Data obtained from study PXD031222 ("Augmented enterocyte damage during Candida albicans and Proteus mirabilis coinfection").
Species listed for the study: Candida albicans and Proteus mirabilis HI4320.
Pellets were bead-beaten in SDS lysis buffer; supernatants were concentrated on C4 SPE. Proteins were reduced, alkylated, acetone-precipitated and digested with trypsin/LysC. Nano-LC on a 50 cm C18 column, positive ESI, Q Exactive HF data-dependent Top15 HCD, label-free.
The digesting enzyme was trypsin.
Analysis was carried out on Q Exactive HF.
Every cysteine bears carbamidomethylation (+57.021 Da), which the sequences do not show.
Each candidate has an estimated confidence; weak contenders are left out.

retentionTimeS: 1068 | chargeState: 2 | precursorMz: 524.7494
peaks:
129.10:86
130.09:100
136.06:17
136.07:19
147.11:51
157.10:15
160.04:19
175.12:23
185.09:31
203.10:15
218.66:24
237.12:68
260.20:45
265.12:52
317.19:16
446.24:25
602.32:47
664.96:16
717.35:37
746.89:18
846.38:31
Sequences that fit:
- TTEDGVEAAR | near certain
Molecular formula: C41H69N13O19
Error: +0.9 ppm
Share of listed intensity explained: 30%
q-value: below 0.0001
Stretches of unproven order: G5-V6
Annotation: y6 (602.32), y7 (717.35), b2-H2O (185.09), y8 (846.38), y4 (446.24), y1 (175.12), y3 (317.19), b2 (203.10)